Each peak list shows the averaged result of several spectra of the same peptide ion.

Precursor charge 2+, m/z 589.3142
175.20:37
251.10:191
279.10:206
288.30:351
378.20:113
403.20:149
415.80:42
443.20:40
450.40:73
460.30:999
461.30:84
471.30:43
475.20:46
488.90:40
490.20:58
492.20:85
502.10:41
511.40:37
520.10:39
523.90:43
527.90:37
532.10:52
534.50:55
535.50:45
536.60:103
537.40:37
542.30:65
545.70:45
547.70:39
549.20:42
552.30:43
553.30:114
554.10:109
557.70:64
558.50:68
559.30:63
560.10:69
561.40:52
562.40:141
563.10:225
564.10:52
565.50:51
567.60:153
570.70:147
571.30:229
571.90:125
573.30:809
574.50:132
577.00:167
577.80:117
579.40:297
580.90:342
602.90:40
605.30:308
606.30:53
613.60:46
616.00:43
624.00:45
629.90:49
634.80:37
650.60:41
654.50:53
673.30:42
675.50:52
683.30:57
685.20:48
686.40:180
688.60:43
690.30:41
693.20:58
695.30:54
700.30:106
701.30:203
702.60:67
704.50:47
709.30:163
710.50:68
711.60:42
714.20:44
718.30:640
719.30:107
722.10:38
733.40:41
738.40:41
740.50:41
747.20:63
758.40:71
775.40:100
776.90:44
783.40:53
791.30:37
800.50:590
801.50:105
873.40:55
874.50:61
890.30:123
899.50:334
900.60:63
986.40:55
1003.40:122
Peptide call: DYVNLLGDIR
Conf.: 0.99
Lower-ranked matches: none close
Chemical formula: C52H84N14O17
Theoretical neutral mass: 1176.6139 Da
Backbone bonds with an ion: 8 of 9
Source protein: Meiotically up-regulated gene 87 protein (mug87, O94418)
Organism: Schizosaccharomyces pombe
Residues the ladder does not order: D1-Y2
Fragment assignments:
175.20	y1
251.10	a2
279.10	b2
288.30	y2
378.20	b3
403.20	y3
443.20	y4-17
460.30	y4
461.30	y4 iso1
475.20	b4-17
492.20	b4
573.30	y5
605.30	b5
606.30	b5 iso1
686.40	y6
700.30	b6-18
701.30	b6-17
718.30	b6
719.30	b6 iso1
758.40	b7-17
775.40	b7
783.40	y7-17
800.50	y7
801.50	y7 iso1
873.40	b8-17
890.30	b8
899.50	y8
900.60	y8 iso1
1003.40	b9

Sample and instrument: Species: Schizosaccharomyces pombe. MS2 fragmentation method: CID. Fragments were measured at unit resolution, so match them within 0.5 m/z.